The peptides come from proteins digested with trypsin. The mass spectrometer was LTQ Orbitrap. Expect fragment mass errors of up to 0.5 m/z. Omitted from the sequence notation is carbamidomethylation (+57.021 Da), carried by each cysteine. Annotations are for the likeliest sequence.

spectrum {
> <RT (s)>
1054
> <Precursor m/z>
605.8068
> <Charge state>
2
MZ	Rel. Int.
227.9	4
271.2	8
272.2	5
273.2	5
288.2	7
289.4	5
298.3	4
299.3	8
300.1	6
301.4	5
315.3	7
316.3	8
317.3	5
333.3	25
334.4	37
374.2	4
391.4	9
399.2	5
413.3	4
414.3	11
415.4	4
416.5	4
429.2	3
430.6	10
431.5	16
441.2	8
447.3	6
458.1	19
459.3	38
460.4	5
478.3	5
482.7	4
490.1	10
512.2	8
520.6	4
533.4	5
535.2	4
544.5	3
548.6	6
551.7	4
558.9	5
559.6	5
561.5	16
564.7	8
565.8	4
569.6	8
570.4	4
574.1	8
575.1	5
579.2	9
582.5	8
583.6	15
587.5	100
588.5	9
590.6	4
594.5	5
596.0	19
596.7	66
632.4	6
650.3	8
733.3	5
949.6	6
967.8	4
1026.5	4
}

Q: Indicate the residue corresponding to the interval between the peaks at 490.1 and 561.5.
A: The interval measures 71.4 and matches alanine (A), residue mass 71.0.

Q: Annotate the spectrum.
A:
374.2,y3-NH3
391.4,y3 or a4
478.3,y4
490.1,b5
533.4,a6
561.5,b6
579.2,y5
596.7,prec-H2O^2
650.3,y6
733.3,b8
949.6,b10
1026.5,y10

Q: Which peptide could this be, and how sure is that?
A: LAAYAAATSESR
P(correct): 99%

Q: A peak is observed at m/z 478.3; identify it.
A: The signal at m/z 478.3 corresponds to y4, namely the last 4 residues (SESR), charge 1+.

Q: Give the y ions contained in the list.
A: y4, y5, y6 and y10.